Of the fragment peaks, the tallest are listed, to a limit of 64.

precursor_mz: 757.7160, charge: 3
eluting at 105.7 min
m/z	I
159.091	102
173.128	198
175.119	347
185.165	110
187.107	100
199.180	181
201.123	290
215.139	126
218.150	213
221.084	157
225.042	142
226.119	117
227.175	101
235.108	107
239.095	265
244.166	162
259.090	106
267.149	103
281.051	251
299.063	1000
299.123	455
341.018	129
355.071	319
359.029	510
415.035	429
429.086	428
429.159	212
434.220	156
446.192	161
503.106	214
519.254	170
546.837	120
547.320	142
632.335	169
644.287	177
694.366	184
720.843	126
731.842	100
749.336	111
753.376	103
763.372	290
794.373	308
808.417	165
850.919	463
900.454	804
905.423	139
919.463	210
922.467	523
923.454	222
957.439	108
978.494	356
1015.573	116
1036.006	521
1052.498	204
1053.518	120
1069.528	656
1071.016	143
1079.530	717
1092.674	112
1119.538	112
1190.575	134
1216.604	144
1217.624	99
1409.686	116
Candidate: ISDGVVLFIDAAEGVMLNTER plus a sodium ion in place of a proton (+21.982 Da), site not determined (fairly high)
Organism: Homo sapiens; Neutral mass: 2270.126 Da
Peak identities: 173.128 a2, 175.119 y1, 201.123 b2, 519.254 y4, 632.335 y5, 720.843 y13++, 763.372 y6, 794.373 y14++, 850.919 y15++, 900.454 y16++, 919.463 y8, 978.494 y18++, 1036.006 y19++, 1071.016 y20-NH3++, 1079.530 y20++, 1119.538 y10, 1190.575 y11, 1409.686 b14

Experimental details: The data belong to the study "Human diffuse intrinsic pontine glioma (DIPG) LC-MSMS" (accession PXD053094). The analysed material came from Homo sapiens. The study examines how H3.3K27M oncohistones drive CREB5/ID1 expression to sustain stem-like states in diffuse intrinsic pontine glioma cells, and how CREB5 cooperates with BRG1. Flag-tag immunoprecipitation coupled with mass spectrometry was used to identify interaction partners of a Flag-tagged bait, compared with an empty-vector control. Recorded for this sample: material: anti-Flag immunoprecipitate from whole-cell lysate; extract: Flag affinity pull-down, SDS-PAGE gel bands. Proteolysis was carried out with trypsin. Instrument and fragmentation method: Q Exactive HF, HCD.